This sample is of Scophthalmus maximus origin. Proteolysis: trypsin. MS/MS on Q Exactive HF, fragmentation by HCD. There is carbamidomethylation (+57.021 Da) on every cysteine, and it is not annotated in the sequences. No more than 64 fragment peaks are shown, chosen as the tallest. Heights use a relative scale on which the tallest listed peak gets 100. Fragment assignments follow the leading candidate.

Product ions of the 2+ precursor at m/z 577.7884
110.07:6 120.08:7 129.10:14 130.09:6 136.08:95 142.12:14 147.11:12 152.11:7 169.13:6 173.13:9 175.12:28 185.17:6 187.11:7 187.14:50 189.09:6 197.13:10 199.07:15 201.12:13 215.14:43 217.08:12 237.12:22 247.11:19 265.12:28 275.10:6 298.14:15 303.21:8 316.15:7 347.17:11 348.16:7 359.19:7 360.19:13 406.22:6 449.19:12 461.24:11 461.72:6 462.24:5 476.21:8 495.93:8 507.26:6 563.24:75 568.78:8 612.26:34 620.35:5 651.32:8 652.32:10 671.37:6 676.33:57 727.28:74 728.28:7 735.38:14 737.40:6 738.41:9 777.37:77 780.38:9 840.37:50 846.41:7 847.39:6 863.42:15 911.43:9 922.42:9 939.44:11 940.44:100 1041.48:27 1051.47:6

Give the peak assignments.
{"175.12": "y(1) +R", "347.17": "y(3) +GD", "476.21": "y(4) +E", "563.24": "y(5) +S", "676.33": "y(6) +I", "777.37": "y(7) +T", "940.44": "y(8) +Y", "1041.48": "y(9) +T", "215.14": "b(2) +LT", "922.42": "y(8)-H2O", "461.72": "y(8)-H2O 2+", "197.13": "b(2)-H2O", "360.19": "b(3)-H2O", "461.24": "b(4)-H2O", "187.14": "a(2)", "568.78": "p-H2O 2+", "173.13": "internal IS-CO", "201.12": "internal IS", "237.12": "internal TY-CO", "247.11": "internal TY-H2O", "265.12": "internal TY", "136.08": "imm Y"}

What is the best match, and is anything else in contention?
LTYTISEGDR
ID confidence: 99%
Another precursor seems to contribute: ESVLDYCNR (2+, m/z 578.26): b(2) 217.08, b(3) 316.15, y(3) 449.19, y(4) 612.26, y(5) 727.28, y(6) 840.37, y(7) 939.44